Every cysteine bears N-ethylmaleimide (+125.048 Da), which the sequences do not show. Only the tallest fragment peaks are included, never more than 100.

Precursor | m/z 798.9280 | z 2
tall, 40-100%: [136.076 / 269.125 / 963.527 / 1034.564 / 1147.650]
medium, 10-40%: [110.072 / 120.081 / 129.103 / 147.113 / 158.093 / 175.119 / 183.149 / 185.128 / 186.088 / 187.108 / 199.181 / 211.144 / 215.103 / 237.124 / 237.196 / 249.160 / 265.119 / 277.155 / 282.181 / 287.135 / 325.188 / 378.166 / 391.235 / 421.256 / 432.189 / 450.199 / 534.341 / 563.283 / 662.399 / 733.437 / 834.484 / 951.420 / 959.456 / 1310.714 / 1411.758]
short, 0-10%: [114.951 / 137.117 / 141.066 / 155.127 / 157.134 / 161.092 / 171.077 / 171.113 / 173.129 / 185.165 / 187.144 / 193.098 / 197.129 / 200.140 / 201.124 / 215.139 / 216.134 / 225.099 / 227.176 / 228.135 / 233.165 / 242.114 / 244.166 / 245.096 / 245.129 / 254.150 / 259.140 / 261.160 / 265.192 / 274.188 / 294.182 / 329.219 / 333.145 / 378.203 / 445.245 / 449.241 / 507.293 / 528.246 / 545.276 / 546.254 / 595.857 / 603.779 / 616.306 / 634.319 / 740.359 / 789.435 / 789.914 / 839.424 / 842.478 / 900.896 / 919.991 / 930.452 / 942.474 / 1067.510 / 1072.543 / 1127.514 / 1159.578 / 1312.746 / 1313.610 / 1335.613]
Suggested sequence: NATYLAETAQIFVR, probability 99%
Modifications: none
Elemental formula: C72H113N19O22
Intensity explained: 62%
Bonds covered: 12 of 13
Source protein: CDK5RAP3 protein homolog (CG30291, Q95SK3)
Precursor neutral mass: 1595.841 Da
Order not shown by the fragments: N1-A2
Matched peaks: imm F (120.081), imm Y (136.076), LA-CO internal (157.134), a2+ (158.093), y1+ (175.119), LA internal (185.128), b2+ (186.088), IF-CO internal (233.165), TY-CO internal (237.124), YL-CO internal (249.160), a3+ (259.140), IF internal (261.160), TY internal (265.119), b3-H2O+ (269.125), y2+ (274.188), YL internal (277.155), b3+ (287.135), TYL internal (378.203), y3+ (421.256), b4-H2O+ (432.189), ATYL internal (449.241), b4+ (450.199), y4+ (534.341), b5-H2O+ (545.276), b5-NH3+ (546.254), b5+ (563.283), b6-H2O+ (616.306), b6+ (634.319), y5+ (662.399), y6+ (733.437), precursor-H2O++ (789.914), y7+ (834.484), y8+ (963.527), y9+ (1034.564), y10+ (1147.650), y11+ (1310.714), y12+ (1411.758)

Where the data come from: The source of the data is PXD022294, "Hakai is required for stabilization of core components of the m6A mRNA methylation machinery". Species: Drosophila melanogaster. The proteins had been digested by trypsin. Spectra were acquired by HCD fragmentation; the instrument was Q Exactive Plus.